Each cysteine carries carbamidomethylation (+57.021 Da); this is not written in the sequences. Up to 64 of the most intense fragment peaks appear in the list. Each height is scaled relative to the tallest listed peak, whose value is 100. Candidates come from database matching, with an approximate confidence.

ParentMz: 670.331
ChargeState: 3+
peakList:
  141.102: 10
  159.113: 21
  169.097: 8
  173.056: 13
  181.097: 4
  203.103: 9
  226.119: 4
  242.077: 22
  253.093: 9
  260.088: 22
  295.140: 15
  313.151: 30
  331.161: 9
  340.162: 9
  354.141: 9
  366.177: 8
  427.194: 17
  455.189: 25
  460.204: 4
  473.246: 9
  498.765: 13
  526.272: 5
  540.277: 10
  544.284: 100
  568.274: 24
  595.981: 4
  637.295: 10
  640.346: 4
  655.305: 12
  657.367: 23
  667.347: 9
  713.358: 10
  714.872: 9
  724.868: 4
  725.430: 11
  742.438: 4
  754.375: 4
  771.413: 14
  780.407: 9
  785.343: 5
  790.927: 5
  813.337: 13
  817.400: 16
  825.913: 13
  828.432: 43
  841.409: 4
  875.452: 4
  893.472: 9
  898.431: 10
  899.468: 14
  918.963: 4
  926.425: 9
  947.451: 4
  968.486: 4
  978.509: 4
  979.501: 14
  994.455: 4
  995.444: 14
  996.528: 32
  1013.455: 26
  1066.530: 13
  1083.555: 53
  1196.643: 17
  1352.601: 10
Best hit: GDSVTTDHISPAGNIARNSP
Match confidence: firm, 99%
PTMs: none
Theoretical neutral mass: 2007.9610 Da
Share of listed intensity explained: 77%
Backbone bonds with an ion: 17 of 19
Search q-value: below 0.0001
Protein match: Cytoplasmic aconitate hydratase (Aco1, P28271)
Neutral mass: 2007.971 Da
Residues the ladder does not order: G1-D2, R17-N18
Matched peaks:
mz,ion
141.102,internal-PA-CO
169.097,internal-PA
173.056,b2
203.103,y2
226.119,internal-PAG
242.077,b3-H2O
253.093,internal-DH
260.088,b3
313.151,internal-SPAG
340.162,internal-PAGN
354.141,internal-TDH
366.177,internal-DHI
455.189,internal-TTDH
460.204,b5
473.246,y4
498.765,y10^2+
526.272,y5-H2O
544.284,y5
640.346,y6-NH3
657.367,y6
667.347,y13^2+
724.868,y14^2+
771.413,y7
785.343,a8
813.337,b8
817.400,y16-NH3^2+
825.913,y16^2+
828.432,y8
875.452,y17^2+
898.431,a9
899.468,y9
918.963,y18^2+
926.425,b9
947.451,b19^2+
978.509,y10-H2O
979.501,y10-NH3
995.444,b10-H2O
996.528,y10
1013.455,b10
1066.530,y11-NH3
1083.555,y11
1196.643,y12
1352.601,b14

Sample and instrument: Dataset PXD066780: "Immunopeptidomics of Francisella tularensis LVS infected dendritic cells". No digest: the peptides were measured without adding a protease. Spectrometer: Q Exactive.